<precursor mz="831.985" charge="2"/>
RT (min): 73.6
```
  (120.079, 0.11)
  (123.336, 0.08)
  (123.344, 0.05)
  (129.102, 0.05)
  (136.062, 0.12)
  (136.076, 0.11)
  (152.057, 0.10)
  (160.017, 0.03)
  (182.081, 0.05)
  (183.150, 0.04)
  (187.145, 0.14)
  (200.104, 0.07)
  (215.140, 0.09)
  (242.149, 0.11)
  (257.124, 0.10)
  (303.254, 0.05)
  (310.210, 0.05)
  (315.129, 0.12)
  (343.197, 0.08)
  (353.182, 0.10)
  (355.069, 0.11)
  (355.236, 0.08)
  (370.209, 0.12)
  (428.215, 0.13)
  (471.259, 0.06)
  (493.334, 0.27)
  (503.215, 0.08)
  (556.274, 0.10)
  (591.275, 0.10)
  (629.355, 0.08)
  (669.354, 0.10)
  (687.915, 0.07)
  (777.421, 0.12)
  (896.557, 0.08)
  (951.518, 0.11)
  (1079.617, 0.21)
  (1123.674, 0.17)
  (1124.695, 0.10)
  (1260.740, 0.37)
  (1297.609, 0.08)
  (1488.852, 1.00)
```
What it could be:
1. TLQQLKALLNHLDVG - very strong, 99%
Elemental formula: C74H127N21O22; Intensity explained: 51%; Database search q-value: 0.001; From protein: Metal cation symporter ZIP14 (SLC39A14, Q15043); Protein positions: 58-72; Organism: Homo sapiens; Neutral mass: 1661.955 Da; Order not shown by the fragments: T1-L2, A7-L8, L9-N10, L12-D13, V14-G15
Explained peaks: y9 951.518; y10 1079.617; b2 215.140; b3 343.197; b4 471.259; b8 896.557; b10 1123.674; b11 1260.740; b13 1488.852; a2 187.145; internal LQ 242.149; internal QQ 257.124; internal LQQ 370.209

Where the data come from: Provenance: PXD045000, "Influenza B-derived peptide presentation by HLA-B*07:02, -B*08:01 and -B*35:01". The analysed material came from Homo sapiens. Experimental condition: strain: C1R.B*35:01; material: B-lymphoblastoid cells; genotype: transfected with HLA-B*35:01; treatment: uninfected; extract: HLA class I peptides immunopurified with W6/32 antibody; fraction: pool 5. Take into account that no protease digestion was applied to these peptides. The instrument used was Q Exactive.